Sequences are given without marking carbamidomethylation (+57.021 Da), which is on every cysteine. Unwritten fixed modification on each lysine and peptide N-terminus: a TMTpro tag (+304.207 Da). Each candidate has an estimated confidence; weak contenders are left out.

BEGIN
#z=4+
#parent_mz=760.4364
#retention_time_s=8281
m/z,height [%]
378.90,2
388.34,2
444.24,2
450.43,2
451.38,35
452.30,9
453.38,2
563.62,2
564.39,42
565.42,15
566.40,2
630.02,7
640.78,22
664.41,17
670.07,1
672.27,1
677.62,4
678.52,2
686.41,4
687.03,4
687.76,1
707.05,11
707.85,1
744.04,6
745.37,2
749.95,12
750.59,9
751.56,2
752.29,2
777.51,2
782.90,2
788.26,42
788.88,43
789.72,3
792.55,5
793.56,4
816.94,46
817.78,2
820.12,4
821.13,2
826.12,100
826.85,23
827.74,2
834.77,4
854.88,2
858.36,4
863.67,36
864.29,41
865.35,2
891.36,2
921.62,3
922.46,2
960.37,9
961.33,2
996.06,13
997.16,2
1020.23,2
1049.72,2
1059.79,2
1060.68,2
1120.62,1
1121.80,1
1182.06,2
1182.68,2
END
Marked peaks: 444.24 = b5 2+ | 451.38 = y1 | 452.30 = y1 iso1 | 564.39 = y2 | 630.02 = b8 2+ | 640.78 = b11 3+ | 664.41 = b12 3+ | 686.41 = b9 2+ | 707.05 = b13 3+ | 749.95 = b14 3+ | 788.26 = b15 3+ | 792.55 = y4 | 826.12 = b16 3+ | 834.77 = y9 2+ | 863.67 = b17 3+ | 891.36 = y10 2+ | 921.62 = y5 | 922.46 = y5 iso1 | 960.37 = b11 2+ | 1020.23 = y12 2+ | 1049.72 = y6 | 1059.79 = b13 2+
Suggested sequence: HSNLMLEELDKAQEDILK (99%)
PTMs: only the fixed ones; Formula: C115[13C]21H227N27[15N]6O41S; Theoretical neutral mass: 3037.6940 Da; Precursor mass error: +7.4 ppm; Share of listed intensity explained: 58%; Backbone bonds with an ion: 11 of 17; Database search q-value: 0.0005; Protein match: Band 4.1-like protein 2 (EPB41L2, O43491); Residues: 626-643; Order not fixed by the main ion series: H1-M5, D10-K11

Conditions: In terms of species, the sample is from Homo sapiens. Experimental condition: strain: HEK293A; material: cells; extract: streptavidin pulldown of biotinylated proteins; multiplexed conditions: Galphaq(Q209L)-TurboID, Galphaq(wild type)-TurboID, TurboID-CaaX control. Digested with trypsin. Instrument: Orbitrap Fusion (fragmentation by CID). Fragment tolerance: 0.5 m/z.